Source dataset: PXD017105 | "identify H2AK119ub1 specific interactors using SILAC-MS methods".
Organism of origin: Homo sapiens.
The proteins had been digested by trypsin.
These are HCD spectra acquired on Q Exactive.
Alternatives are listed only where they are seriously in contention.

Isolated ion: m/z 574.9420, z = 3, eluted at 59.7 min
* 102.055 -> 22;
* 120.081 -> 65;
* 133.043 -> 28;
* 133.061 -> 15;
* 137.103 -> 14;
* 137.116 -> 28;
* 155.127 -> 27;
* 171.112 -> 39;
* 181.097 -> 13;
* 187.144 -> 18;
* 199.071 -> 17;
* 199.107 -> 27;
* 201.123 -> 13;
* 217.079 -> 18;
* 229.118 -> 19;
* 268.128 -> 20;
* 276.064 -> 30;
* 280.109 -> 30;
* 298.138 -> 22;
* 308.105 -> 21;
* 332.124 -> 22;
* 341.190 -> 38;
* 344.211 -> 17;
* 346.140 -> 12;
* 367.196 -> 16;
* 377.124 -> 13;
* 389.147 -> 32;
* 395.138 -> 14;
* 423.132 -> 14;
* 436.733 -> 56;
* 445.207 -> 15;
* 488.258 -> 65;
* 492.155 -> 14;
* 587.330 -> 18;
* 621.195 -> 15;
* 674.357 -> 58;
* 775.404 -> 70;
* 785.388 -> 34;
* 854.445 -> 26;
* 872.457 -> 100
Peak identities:
mz,ion
155.127,y1 +K(+8.01)
341.190,y3 +GE
488.258,y4 +F
587.330,y5 +V
674.357,y6 +S
775.404,y7 +T
872.457,y8 +P
436.733,y8++
229.118,b2 +ID
389.147,b3 +C(+57.02)
137.116,y1-H2O
854.445,y8-H2O
201.123,a2
171.112,internal PT-CO
181.097,internal PT-H2O
199.071,internal SE-H2O
199.107,internal PT
217.079,internal SE
276.064,internal DC(+57.02)
280.109,internal C(+57.02)F-CO
308.105,internal C(+57.02)F
377.124,internal C(+57.02)FS-H2O
395.138,internal C(+57.02)FS
423.132,internal DC(+57.02)F
102.055,imm(E)
120.081,imm(F)
133.043,imm(C(cam))
Putative IDs:
  IDC(+57.02)FSEVPTSVFGEK(+8.01) (confidence 0.99)
Chemical formula: C70[13C]6H115N15[15N]2O26S; Monoisotopic mass: 1721.8062 Da; Error: -1.2 ppm; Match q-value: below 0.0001; Protein: Nucleolar protein 56 (NOP56, O00567)